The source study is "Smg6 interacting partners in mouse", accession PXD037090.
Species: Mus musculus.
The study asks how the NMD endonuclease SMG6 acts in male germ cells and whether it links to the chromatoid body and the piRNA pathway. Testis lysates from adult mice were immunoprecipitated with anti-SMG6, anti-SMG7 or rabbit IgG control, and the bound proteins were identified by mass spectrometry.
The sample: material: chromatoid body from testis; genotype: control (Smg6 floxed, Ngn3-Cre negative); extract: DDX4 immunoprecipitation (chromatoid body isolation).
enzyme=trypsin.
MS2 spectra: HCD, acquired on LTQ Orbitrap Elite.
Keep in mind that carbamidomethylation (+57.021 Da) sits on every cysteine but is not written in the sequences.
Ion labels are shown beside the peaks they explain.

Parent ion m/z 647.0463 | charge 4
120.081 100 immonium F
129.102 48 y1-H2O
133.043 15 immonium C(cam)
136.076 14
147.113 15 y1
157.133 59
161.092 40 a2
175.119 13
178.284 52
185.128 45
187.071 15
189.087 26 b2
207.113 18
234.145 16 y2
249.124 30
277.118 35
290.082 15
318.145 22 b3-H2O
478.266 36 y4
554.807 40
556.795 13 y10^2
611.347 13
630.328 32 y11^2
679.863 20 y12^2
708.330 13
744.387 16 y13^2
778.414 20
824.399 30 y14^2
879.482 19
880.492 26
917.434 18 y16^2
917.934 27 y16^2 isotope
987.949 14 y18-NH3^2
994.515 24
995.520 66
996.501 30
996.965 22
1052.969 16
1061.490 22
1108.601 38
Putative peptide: TSFEEGTGECEVFSKNHPAPFSK
Probability correct: 0.90
Other possibilities: nothing close
Molecular formula: C113H165N29O39S | Error: +0.8 ppm | Explained intensity: 43% | Bonds covered: 10 of 22 | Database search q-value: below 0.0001 | Source protein: Heat shock 70 kDa protein 4L (Hspa4l, P48722) | Measured neutral mass: 2584.156 Da